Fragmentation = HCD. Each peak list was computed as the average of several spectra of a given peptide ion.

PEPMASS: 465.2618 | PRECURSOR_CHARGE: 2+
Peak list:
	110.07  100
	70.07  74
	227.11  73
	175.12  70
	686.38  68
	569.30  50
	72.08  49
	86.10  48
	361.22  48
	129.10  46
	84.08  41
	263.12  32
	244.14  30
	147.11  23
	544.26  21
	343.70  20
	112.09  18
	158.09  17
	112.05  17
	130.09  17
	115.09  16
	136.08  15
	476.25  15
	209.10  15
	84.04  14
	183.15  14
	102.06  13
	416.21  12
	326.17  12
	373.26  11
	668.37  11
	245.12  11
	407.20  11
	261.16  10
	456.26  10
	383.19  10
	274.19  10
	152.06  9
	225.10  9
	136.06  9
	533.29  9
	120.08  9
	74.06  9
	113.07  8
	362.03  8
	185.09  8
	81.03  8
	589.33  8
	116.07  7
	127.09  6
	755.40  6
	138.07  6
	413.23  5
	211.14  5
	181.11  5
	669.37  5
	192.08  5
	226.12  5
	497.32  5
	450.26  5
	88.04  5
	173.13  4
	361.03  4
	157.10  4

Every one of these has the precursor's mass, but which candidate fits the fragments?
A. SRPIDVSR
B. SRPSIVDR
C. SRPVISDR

Answer: A (SRPIDVSR). Matched b and y ions: 10 for A, 6 for B and 6 for C.

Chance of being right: 0.99
Peak annotations:
70.07	immonium P
72.08	immonium V
86.10	immonium L/I
88.04	immonium D
112.09	immonium R-NH3
158.09	y1-NH3+
175.12	y1+
183.15	int PI-CO
211.14	int PI
227.11	b2-NH3+
244.14	b2+
245.12	y2-NH3+
326.17	int PID
343.70	y6++
361.22	y3+
413.23	y7-NH3++
456.26	p-H2O++
476.25	y4+
569.30	b5+
589.33	y5+
668.37	b6+
669.37	b6+ isotope
686.38	y6+
755.40	b7+